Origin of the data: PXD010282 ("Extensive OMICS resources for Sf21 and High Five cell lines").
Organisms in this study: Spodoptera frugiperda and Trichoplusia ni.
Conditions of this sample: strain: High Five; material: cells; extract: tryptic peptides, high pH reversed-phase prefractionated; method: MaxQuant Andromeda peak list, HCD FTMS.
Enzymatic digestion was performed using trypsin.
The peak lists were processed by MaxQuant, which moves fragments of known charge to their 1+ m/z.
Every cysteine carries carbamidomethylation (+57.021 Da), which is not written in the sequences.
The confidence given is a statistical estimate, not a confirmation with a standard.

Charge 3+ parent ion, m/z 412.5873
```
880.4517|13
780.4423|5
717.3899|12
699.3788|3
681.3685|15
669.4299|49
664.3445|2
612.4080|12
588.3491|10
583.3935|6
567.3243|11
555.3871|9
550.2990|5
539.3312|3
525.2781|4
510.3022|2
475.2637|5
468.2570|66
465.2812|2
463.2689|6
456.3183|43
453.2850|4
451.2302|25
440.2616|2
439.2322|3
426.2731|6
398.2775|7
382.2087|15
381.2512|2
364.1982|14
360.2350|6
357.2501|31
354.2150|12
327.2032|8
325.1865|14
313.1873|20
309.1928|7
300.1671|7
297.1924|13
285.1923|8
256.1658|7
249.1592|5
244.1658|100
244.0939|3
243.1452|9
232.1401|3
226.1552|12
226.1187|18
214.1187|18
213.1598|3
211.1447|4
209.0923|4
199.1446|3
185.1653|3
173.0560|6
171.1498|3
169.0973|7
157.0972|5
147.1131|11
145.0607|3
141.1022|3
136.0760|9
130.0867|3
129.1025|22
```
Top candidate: NKPAGVGGVVLPK
Confidence in the match: 0.99
Modifications: none
Precursor error: +0.3 ppm
Cleavages seen: 9 of 12
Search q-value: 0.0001
Protein match: Splicing factor 3B subunit 2 (LOC113505020, A0A7E5WRE5)
Position in protein: 208-220
Organism: Trichoplusia ni
Order not fixed by the main ion series: N1-K2, P3-G5
Assignments:
129.10,y1-H2O
130.09,y1-NH3
141.10,int. PA-CO
147.11,y1
157.10,int. GV
169.10,int. PA
171.15,int. VV-CO
185.17,int. VL-CO
199.14,int. VV
211.14,int. LP
213.16,int. VL
214.12,int. GVG
226.12,b2-NH3
226.16,y2-H2O
243.15,b2
244.17,y2
256.17,int. GVV
297.19,int. KPA
313.19,int. VGGV
325.19,int. PAGV
354.22,int. KPAG
357.25,y3
382.21,b9-NH3(2+)
439.23,int. PAGVGG
440.26,a5
451.23,b5-NH3
456.32,y4
468.26,b5
539.33,a6
550.30,b6-NH3
555.39,y5
567.32,b6
612.41,y6
664.34,b8-NH3
669.43,y7
681.37,b8
780.44,b9